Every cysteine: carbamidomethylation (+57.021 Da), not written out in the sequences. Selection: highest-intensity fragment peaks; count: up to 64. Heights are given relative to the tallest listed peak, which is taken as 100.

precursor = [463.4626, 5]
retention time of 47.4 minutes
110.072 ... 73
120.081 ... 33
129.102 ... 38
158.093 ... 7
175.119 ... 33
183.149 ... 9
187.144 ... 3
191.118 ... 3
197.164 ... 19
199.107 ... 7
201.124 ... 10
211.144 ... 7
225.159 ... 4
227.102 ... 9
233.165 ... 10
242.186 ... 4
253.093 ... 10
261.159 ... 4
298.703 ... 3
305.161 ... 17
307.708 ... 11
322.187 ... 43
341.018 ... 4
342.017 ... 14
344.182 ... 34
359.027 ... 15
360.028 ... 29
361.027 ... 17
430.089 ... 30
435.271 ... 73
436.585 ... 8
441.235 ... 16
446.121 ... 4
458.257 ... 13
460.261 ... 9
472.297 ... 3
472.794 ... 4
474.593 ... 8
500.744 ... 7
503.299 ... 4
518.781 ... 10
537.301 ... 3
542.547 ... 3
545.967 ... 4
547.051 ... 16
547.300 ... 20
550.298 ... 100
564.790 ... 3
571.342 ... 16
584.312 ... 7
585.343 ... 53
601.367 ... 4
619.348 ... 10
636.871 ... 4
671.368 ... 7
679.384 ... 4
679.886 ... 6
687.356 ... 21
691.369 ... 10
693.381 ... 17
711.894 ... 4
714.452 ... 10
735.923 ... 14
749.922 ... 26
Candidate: KLTDIGIRRIFSPEHDIFR
Assignment confidence: 99%
Modified residues: none
Calculated mass: 2312.2753 Da
Taxon: Homo sapiens
Assigned peaks: 550.298 (y4), 110.072 (H immonium), 435.271 (y3), 322.187 (y2), 344.182 (y5²⁺), 120.081 (F immonium), 175.119 (y1), 687.356 (y5), 571.342 (b5), 441.235 (b4-NH3), 458.257 (b4), 691.369 (y17³⁺), 619.348 (y15³⁺), 233.165 (int. IF-CO), 253.093 (int. HD), 227.102 (int. PE), 500.744 (y8²⁺), 158.093 (y1-NH3), 199.107 (int. PE-CO), 225.159 (b2-NH3), 261.159 (int. IF), 242.186 (b2)

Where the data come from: Derived from Homo sapiens. Protease for the digest: trypsin. Fragmentation | HCD.